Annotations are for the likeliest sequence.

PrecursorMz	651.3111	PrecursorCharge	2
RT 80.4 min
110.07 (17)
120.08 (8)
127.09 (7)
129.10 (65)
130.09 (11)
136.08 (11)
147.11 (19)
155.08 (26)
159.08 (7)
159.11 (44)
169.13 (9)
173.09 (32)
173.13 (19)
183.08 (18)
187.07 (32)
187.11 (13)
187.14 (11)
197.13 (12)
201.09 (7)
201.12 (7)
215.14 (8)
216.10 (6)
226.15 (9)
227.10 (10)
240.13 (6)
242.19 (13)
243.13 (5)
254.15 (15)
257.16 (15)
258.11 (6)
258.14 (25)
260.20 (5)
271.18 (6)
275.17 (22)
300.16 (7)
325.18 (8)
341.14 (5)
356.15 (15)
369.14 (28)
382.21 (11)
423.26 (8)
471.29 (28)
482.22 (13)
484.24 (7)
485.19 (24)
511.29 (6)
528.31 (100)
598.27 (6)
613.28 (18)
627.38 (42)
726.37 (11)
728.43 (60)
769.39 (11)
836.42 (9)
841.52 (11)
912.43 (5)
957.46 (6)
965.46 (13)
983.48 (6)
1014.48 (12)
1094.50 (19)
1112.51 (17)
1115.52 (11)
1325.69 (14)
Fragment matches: [(147.11, "y1"), (260.20, "y2"), (423.26, "y3"), (769.39, "y6"), (957.46, "y8"), (1014.48, "y9"), (1115.52, "y10"), (187.11, "b2"), (129.10, "y1-H2O"), (130.09, "y1-NH3"), (242.19, "y2-H2O"), (159.11, "a2"), (136.08, "imm(Y)")]
Rank 1: SVTGGMC[+57.0215]SVYLK
Probability: 90%
Formula: C55H92N14O18S2
Precursor mass error: -6.1 ppm
Cleavages seen: 7 of 11
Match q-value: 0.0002
Measured neutral mass: 1300.608 Da
Likely interfering peptide: EAGELKPEEEITVGPVQK (3+), giving b2 201.09, b3 258.11, y2 275.17, y4 471.29, y5 528.31, y6 627.38, y7 728.43, y8 841.52, b10 1112.51, y12 1325.69

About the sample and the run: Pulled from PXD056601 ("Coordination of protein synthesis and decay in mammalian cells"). Species: Mus musculus. The peptides result from digestion with trypsin. Acquired on Orbitrap Exploris 480 with HCD.